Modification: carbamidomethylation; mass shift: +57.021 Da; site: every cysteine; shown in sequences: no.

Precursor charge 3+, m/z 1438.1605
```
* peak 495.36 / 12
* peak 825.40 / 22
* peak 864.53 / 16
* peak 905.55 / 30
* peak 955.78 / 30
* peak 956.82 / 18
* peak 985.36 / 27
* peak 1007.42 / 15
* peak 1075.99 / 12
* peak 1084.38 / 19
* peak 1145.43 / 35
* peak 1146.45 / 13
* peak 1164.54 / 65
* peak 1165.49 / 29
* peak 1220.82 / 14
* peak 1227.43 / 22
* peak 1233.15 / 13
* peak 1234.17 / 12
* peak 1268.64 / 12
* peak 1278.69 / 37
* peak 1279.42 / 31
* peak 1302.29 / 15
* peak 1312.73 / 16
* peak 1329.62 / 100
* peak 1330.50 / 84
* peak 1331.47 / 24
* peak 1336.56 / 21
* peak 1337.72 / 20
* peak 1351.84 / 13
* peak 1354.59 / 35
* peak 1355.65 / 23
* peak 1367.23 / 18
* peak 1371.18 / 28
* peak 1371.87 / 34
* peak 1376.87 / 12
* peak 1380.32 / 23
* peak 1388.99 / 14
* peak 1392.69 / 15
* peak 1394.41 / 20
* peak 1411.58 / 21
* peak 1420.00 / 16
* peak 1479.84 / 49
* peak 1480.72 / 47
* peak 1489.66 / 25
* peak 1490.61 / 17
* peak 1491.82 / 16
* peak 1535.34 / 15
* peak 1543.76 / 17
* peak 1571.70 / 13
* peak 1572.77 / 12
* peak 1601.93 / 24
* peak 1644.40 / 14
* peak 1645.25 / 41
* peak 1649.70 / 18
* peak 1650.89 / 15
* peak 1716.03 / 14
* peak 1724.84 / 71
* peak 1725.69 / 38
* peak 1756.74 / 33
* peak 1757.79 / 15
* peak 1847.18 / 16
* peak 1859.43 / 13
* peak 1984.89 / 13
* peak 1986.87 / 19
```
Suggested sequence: VNSCCGSVCSDQGCGQDLCQETCCCPSCCQTTCCR isolated at M+1
Probability correct: 85%
Alternative assignments: other, probability 15%
Theoretical neutral mass: 4310.4624 Da | Share of listed intensity explained: 58% | Protein: Keratin-associated protein 4-8 (KRTAP4-8, Q9BYQ9) | Position in protein: 2-36 | Taxon: Homo sapiens
Peak annotations:
y3: 495.36
y6: 825.40
b8: 864.53
y13 2+: 905.55
y7: 985.36
b9-NH3: 1007.42
y16 2+: 1084.38
y8: 1145.43
y8 iso1: 1146.45
y17 2+: 1164.54
y19 2+: 1278.69
y10: 1329.62
y10 iso1: 1330.50
b12-H2O: 1336.56
b12-H2O iso1: 1337.72
b12: 1354.59
b12 iso1: 1355.65
y21 2+: 1371.18
b13: 1411.58
y23 2+: 1479.84
y11: 1489.66
y11 iso1: 1490.61
y24 2+: 1543.76
b14: 1571.70
b14 iso1: 1572.77
y12: 1649.70
y12 iso1: 1650.89
y27 2+: 1724.84
b16: 1756.74
b16 iso1: 1757.79
b18: 1984.89

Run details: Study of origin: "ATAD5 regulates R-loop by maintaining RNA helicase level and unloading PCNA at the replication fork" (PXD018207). The sample was prepared from Homo sapiens. Experimental condition: strain: HEK293T; material: nuclear extract; extract: Strep-Tactin pull-down. Digestion was done with trypsin. Instrument: Orbitrap Fusion Lumos, CID. Low-resolution MS/MS; allow 0.5 m/z on fragment masses.